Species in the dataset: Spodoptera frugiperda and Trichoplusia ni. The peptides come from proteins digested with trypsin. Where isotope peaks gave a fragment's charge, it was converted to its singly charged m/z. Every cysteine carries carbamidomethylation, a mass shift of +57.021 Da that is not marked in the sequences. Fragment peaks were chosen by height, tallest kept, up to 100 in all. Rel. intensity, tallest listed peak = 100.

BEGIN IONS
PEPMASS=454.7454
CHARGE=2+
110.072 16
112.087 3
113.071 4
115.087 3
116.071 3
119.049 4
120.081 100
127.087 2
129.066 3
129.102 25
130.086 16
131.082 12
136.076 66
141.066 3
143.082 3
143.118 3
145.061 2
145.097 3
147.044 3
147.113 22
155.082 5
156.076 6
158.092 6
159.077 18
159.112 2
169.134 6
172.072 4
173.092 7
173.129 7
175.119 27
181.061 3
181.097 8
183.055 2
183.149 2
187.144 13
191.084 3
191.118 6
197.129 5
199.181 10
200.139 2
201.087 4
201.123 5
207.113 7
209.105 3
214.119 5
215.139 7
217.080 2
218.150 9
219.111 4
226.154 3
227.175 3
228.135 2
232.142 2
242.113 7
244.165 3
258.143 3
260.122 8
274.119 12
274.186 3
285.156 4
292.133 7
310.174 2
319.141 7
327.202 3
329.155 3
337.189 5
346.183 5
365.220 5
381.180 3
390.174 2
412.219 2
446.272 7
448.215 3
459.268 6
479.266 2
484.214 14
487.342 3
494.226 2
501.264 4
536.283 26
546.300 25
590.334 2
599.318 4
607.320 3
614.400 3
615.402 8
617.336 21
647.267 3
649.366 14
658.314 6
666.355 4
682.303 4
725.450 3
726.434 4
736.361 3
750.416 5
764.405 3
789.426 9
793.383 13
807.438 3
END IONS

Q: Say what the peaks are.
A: 120.08 imm. F | 129.10 y(1)-H2O | 130.09 y(1)-NH3 | 131.08 a(2) | 141.07 b(2)-H2O | 147.11 y(1) | 159.08 b(2) | 200.14 y(2)-H2O | 201.12 y(2)-NH3 | 218.15 y(2) | 242.11 b(3)-H2O | 260.12 b(3) | 285.16 int(LGN) | 319.14 int(GNF) | 365.22 y(3) | 390.17 int(GNFA) | 412.22 b(5)-H2O | 479.27 y(4) | 536.28 y(5) | 649.37 y(6) | 750.42 y(7) | 789.43 y(8)-H2O | 807.44 y(8)

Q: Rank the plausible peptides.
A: TGTLGNFAK
Match probability: 99%

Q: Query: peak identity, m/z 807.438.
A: The peak at m/z 807.438 belongs to y(8), i.e. the last 8 residues (GTLGNFAK), charge 1+.